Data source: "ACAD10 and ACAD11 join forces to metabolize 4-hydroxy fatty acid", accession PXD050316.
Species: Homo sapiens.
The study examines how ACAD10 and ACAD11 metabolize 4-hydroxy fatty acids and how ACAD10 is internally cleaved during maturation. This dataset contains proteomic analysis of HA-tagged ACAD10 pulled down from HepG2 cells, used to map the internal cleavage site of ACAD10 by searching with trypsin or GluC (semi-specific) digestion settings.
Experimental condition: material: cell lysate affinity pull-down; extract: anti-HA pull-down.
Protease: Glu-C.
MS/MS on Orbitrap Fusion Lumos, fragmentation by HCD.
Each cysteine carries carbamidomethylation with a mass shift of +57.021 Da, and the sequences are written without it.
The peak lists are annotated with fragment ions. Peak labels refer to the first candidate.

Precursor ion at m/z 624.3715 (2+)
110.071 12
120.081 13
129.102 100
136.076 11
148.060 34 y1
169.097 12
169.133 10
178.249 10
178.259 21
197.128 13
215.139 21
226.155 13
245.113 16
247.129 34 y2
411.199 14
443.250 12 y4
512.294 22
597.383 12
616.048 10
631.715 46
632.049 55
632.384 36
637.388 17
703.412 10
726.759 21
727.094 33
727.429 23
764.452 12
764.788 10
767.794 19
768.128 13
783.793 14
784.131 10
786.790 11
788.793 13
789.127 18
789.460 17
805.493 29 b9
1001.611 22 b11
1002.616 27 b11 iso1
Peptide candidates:
1. AKPAVVAPAPVVE - 90%
Modified residues: none
Calculated monoisotopic mass: 1246.7285 Da
Error: -0.1 ppm
Organism: Homo sapiens
Measured neutral mass: 1246.728 Da
Residues whose order the peaks leave open: A1-A9, P10-V11